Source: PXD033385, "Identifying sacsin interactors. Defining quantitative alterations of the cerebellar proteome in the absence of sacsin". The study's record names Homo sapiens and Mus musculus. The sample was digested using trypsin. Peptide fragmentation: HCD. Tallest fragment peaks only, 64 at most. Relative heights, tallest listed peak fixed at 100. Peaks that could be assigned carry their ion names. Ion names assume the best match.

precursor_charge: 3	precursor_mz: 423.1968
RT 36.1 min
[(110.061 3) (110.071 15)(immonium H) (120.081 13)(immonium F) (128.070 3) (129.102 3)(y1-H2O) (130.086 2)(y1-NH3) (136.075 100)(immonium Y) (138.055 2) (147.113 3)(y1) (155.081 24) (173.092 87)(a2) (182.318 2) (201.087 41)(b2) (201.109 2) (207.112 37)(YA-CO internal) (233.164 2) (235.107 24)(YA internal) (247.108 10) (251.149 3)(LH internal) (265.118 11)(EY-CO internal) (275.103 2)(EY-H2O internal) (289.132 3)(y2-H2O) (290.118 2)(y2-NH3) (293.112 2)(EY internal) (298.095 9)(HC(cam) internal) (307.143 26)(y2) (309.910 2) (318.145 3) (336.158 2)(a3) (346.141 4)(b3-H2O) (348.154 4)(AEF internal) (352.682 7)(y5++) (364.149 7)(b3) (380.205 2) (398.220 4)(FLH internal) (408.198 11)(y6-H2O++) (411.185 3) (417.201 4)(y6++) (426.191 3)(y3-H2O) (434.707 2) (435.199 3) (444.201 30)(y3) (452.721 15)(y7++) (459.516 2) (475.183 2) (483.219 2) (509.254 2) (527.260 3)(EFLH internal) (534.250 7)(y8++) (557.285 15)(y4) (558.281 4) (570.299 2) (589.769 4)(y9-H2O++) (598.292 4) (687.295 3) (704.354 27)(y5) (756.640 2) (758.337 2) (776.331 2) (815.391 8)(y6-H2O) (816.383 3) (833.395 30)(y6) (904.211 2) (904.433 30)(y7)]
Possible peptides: {"AEYAEFLHC(cam)K": "99%"}
Precursor error: -1.4 ppm | Explained intensity: 87%